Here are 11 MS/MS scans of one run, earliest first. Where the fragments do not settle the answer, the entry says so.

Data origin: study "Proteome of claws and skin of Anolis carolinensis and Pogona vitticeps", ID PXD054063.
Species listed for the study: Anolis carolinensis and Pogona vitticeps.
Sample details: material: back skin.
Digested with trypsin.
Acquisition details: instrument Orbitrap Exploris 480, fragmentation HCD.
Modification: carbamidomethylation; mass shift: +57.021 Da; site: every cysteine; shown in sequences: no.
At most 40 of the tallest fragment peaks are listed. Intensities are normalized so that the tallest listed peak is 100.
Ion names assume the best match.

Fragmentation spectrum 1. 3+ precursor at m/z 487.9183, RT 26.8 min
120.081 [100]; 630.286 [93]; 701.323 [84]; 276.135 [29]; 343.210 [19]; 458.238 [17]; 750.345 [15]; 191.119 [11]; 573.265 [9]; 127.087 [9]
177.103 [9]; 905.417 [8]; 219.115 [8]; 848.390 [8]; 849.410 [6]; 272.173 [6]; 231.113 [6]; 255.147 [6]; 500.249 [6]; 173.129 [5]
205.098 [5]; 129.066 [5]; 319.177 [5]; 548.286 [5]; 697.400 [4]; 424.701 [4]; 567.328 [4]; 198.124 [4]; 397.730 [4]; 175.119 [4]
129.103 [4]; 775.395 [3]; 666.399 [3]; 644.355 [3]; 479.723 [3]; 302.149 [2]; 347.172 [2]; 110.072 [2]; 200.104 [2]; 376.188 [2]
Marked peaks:
548.286	y(4)
750.345	y(6) +SD
849.410	y(7) +V
500.249	b(4)
129.103	y(1)-H2O
177.103	b(3)-H2O^2
343.210	a(3)
110.072	imm. H
Sequences that fit:
* K[Carbamyl]AQEIVSDTHYK (confidence 0.40)

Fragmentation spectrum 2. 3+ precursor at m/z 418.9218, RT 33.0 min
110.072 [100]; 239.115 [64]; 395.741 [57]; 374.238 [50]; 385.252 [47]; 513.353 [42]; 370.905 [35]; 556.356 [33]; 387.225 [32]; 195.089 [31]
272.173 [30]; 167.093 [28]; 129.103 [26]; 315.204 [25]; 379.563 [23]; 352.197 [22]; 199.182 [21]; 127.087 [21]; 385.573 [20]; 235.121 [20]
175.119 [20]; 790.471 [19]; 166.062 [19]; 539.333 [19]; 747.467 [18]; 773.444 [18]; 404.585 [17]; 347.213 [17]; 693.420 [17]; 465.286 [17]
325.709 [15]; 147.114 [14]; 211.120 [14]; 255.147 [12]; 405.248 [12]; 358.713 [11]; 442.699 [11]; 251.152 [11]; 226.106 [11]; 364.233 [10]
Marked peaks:
175.119	y(1) +R
272.173	y(2) +P
385.252	y(3) +I
556.356	y(4) +K[Carbamyl]
693.420	y(5) +H
347.213	y(5)^2
790.471	y(6) +P
395.741	y(6)^2
239.115	b(2) +TH
352.197	b(3) +L
465.286	b(4) +I
255.147	y(2)-NH3
539.333	y(4)-NH3
773.444	y(6)-NH3
387.225	y(6)-NH3^2
211.120	a(2)
235.121	internal PH
251.152	internal HL
110.072	imm. H
Sequences that fit:
* THLIPHK[Carbamyl]IPR (confidence 0.90)

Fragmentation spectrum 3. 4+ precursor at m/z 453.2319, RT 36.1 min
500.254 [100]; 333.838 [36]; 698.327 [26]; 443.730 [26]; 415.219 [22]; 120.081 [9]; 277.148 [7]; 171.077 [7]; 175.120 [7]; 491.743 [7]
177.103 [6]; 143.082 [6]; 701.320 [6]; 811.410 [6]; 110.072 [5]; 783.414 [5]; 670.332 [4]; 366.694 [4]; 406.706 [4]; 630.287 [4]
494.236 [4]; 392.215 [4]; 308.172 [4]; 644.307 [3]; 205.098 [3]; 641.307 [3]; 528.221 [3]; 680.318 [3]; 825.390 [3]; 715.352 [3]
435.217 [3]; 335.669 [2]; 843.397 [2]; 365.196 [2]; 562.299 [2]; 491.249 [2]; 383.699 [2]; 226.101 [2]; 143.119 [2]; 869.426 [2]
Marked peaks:
175.120	y(1) +R
366.694	y(7)^2
415.219	y(8)^2 +P
277.148	y(8)^3
443.730	y(9)^2 +G
500.254	y(10)^2 +P[Oxidation]
333.838	y(10)^3
308.172	b(3) +GIH
365.196	b(4) +G
494.236	b(5) +E
641.307	b(6) +F
698.327	b(7) +G
811.410	b(8) +L
491.249	b(10)^2 +P[Oxidation]G
644.307	y(6)-NH3
715.352	y(7)-NH3
406.706	y(8)-NH3^2
869.426	y(9)-NH3
435.217	y(9)-NH3^2
491.743	y(10)-NH3^2
680.318	b(7)-H2O
143.119	a(2)
670.332	a(7)
783.414	a(8)
143.082	internal P[Oxidation]G-CO
171.077	internal P[Oxidation]G
177.103	internal FG-CO
205.098	internal FG
110.072	imm. H
120.081	imm. F
Sequences that fit:
* GIHGEFGLP[Oxidation]GPAGSRGER (confidence 0.90)

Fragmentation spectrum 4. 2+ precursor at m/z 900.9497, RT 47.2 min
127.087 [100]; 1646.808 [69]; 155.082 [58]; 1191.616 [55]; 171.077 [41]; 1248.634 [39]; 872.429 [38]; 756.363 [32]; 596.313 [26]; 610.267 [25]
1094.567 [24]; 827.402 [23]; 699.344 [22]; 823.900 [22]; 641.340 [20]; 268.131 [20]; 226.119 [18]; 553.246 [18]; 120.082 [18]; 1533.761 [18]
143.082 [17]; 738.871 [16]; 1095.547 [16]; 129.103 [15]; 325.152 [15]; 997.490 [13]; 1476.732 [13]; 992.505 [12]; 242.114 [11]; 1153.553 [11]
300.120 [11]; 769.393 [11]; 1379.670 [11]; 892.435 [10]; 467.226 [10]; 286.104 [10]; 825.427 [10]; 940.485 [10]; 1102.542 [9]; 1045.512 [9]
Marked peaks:
699.344	y(7)
756.363	y(8) +G
827.402	y(9) +A
940.485	y(10) +L
1094.567	y(12) +PG
1191.616	y(13) +P
596.313	y(13)^2
1248.634	y(14) +G
1379.670	y(15) +M
1476.732	y(16) +P
738.871	y(16)^2
1533.761	y(17) +G
1646.808	y(18) +P[Oxidation]
823.900	y(18)^2
872.429	y(19)^2 +P
155.082	b(2) +GP
268.131	b(3) +P[Oxidation]
325.152	b(4) +G
553.246	b(6) +PM
610.267	b(7) +G
1045.512	b(12)
1102.542	b(13) +G
127.087	a(2)
892.435	p-NH3^2
143.082	internal P[Oxidation]G-CO
171.077	internal P[Oxidation]G
226.119	internal AGP
300.120	internal P[Oxidation]GE
Sequences that fit:
* GPP[Oxidation]GPMGPPGLAGPP[Oxidation]GEAGR (confidence 0.35)

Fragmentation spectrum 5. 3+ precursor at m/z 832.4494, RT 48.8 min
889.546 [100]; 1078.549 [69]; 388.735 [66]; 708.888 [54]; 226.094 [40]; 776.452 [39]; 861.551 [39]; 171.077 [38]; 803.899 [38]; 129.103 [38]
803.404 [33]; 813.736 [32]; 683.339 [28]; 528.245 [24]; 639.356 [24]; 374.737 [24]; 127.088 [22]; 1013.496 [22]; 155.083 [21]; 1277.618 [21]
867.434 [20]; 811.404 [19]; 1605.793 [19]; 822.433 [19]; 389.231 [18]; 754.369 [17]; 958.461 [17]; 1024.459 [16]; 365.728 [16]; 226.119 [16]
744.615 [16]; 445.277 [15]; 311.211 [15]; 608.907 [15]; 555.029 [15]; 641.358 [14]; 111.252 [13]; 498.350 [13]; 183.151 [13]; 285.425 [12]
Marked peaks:
683.339	y(6)
754.369	y(7) +A
1078.549	y(10) +PNI
1605.793	y(16)
803.404	y(16)^2
776.452	b(6)
388.735	b(6)^2
889.546	b(7) +I
445.277	b(7)^2
708.888	b(13)^2
129.103	y(1)-H2O
861.551	a(7)
127.088	internal PG-CO
155.083	internal PG
226.119	internal QP
528.245	internal PGSSAQ
803.899	y(16)^2+i
Sequences that fit:
* QIRQIHIPGSSAQPNIASGYTQK as its M+1 isotope (confidence 0.60)

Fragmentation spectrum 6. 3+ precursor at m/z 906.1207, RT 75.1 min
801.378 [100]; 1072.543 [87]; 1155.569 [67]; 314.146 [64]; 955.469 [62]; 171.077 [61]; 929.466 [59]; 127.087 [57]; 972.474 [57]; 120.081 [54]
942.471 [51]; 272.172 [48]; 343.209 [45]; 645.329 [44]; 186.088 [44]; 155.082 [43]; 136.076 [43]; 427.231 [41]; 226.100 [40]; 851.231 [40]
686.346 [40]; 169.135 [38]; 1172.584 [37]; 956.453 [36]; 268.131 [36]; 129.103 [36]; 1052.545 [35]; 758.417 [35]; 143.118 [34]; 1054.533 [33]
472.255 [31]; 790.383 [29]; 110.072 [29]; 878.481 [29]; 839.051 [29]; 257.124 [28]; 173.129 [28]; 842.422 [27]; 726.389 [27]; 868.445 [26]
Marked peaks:
272.172	y(2) +PR
343.209	y(3) +A
472.255	y(4) +E
686.346	y(6) +DV
801.378	y(7) +D
972.474	y(8) +K[Carbamyl]
1172.584	y(10) +TV
186.088	b(2) +NA
257.124	b(3) +A
314.146	b(4) +G
427.231	b(5) +L
790.383	b(8) +FSE
1155.569	y(10)-NH3
955.469	y(18)-NH3^2
956.453	b(10)-H2O
127.087	internal GP-CO
155.082	internal GP
120.081	imm. F
Sequences that fit:
* NAAGLFSEPSESTGPVTVK[Carbamyl]DDVEAPR (confidence 0.40)

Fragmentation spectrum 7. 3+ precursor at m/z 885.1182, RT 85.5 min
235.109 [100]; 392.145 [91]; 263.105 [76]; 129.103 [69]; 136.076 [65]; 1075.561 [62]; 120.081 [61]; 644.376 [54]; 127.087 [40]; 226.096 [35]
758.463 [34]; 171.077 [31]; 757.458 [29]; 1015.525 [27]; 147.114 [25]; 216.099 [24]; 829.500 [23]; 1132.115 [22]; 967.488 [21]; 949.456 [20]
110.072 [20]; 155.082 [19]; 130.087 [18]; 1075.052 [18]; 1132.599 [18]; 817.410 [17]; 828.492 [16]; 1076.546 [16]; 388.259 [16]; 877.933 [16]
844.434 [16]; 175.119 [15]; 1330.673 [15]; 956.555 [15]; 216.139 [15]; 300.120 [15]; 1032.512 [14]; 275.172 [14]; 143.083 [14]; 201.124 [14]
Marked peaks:
147.114	y(1) +K
275.172	y(2) +Q
388.259	y(3) +L
644.376	y(6) +GAQ
757.458	y(7) +L
828.492	y(8) +A
956.555	y(9) +Q
263.105	b(2) +DF
392.145	b(3) +E
129.103	y(1)-H2O
130.087	y(1)-NH3
235.109	a(2)
201.124	internal IS
216.099	internal SQ
120.081	imm. F
758.463	y(7)+i
829.500	y(8)+i
Sequences that fit:
* DFEISQFQSKIEDEQALGAQLQK as its M+1 isotope (confidence 0.75)
* DFEISQFQ[Deamidated]SKIEDEQALGAQLQK (confidence 0.10)
The 1 Da shift has two readings: isotope or deamidation.

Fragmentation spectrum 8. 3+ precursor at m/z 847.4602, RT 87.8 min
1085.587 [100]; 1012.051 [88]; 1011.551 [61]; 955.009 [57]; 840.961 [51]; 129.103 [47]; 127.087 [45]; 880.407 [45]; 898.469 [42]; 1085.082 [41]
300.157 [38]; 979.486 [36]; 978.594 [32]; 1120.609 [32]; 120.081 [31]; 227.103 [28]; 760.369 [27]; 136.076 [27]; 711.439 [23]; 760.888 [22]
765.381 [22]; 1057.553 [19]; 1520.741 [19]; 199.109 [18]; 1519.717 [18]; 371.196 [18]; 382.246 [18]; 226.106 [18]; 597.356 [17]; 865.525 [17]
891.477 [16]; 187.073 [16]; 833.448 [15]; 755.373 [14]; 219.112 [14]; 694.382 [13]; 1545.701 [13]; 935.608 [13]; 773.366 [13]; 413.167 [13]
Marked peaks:
840.961	y(14)^2
898.469	y(15)^2 +D
955.009	y(16)^2 +I
1011.551	y(17)^2 +L
1085.082	y(18)^2 +F
1120.609	y(19)^2 +A
187.073	b(2) +AD
300.157	b(3) +I
371.196	b(4) +A
129.103	y(1)-H2O
120.081	imm. F
136.076	imm. Y
1012.051	y(17)^2+i
1085.587	y(18)^2+i
Sequences that fit:
* ADIAFLIDGSYNIGQRRFNLQK as its M+1 isotope (confidence 0.90)

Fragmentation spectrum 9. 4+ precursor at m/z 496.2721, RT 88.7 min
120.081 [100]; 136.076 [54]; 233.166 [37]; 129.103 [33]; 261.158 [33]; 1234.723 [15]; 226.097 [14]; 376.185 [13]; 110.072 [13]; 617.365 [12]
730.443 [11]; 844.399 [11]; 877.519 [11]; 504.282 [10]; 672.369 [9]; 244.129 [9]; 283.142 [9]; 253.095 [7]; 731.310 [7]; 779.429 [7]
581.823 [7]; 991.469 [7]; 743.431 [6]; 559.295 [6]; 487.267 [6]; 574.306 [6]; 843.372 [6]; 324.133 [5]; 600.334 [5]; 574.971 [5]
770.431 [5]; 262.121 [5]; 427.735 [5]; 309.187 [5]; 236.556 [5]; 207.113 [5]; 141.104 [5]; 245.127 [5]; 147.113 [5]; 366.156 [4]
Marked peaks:
147.113	y(1) +K
376.185	y(3) +DN
504.282	y(4) +K
617.365	y(5) +I
309.187	y(5)^2
730.443	y(6) +L
877.519	y(7) +F
1234.723	y(10) +PFI
779.429	y(13)^2 +ADH
261.158	b(2) +LF
844.399	b(7)
991.469	b(8) +F
574.306	b(14)^3
129.103	y(1)-H2O
244.129	y(2)-NH3
600.334	y(5)-NH3
770.431	y(13)-H2O^2
233.166	a(2)
245.127	internal PF
253.095	internal DH
324.133	internal ADH
110.072	imm. H
120.081	imm. F
136.076	imm. Y
Sequences that fit:
* LFYADHPFIFLIKDNK as its M+1 isotope (confidence 0.99)

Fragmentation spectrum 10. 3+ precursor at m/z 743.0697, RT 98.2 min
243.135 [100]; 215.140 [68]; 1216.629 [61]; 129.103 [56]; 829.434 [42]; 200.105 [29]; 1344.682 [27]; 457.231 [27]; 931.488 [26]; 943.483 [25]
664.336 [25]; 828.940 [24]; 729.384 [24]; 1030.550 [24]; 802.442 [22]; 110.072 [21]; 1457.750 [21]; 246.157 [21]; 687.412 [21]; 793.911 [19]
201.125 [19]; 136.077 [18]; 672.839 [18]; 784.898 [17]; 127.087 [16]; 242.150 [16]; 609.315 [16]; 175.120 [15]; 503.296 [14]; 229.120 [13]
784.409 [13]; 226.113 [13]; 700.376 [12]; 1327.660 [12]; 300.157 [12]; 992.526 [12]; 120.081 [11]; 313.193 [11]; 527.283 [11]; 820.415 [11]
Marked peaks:
175.120	y(1) +R
246.157	y(2) +A
503.296	y(4) +KE
687.412	y(6) +AI
802.442	y(7) +D
931.488	y(8) +E
1030.550	y(9) +V
1216.629	y(11) +GE
1344.682	y(12) +Q
672.839	y(12)^2
1457.750	y(13) +L
729.384	y(13)^2
828.940	y(15)^2 +AQ
992.526	y(18)^2 +VDI
243.135	b(2) +LE
457.231	b(4) +VD
1327.660	y(12)-NH3
664.336	y(12)-NH3^2
784.409	y(14)-H2O^2
784.898	y(14)-NH3^2
820.415	y(15)-NH3^2
215.140	a(2)
200.105	internal AQ
201.125	internal EV-CO
229.120	internal EV
242.150	internal QL
300.157	internal DIA
Sequences that fit:
* LEVDIAQLQGEVEDAIKEAR as its M+1 isotope (confidence 0.80)
* LEVDIAQ[Deamidated]LQGEVEDAIKEAR (confidence 0.10)
The 1 Da shift has two readings: isotope or deamidation.

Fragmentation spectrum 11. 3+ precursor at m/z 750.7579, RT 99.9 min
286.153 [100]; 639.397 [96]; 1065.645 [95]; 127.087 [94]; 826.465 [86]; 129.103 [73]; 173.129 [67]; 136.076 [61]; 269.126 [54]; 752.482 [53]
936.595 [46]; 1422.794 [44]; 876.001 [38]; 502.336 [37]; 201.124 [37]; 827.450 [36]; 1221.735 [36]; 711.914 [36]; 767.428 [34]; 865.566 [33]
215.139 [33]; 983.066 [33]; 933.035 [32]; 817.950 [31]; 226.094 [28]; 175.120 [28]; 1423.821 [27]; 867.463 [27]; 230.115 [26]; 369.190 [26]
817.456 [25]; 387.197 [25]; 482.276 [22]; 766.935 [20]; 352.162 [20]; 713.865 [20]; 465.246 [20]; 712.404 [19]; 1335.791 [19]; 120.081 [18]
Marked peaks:
175.120	y(1) +R
502.336	y(4) +TIL
639.397	y(5) +H
752.482	y(6) +I
865.566	y(7) +L
936.595	y(8) +A
1065.645	y(9) +E
1221.735	y(11) +GV
1335.791	y(12) +N
1422.794	y(13) +S
711.914	y(13)^2
826.465	y(15)^2 +TQ
876.001	y(16)^2 +V
983.066	y(18)^2 +TL
286.153	b(2) +NK[Carbamyl]
387.197	b(3) +T
766.935	y(14)-H2O^2
767.428	y(14)-NH3^2
817.456	y(15)-H2O^2
817.950	y(15)-NH3^2
269.126	b(2)-NH3
369.190	b(3)-H2O
482.276	b(4)-H2O
173.129	internal VT-CO
201.124	internal VT
215.139	internal TL
230.115	internal TQ
Sequences that fit:
* NK[Carbamyl]TLVTQSNGVEALIHTILR (confidence 0.90)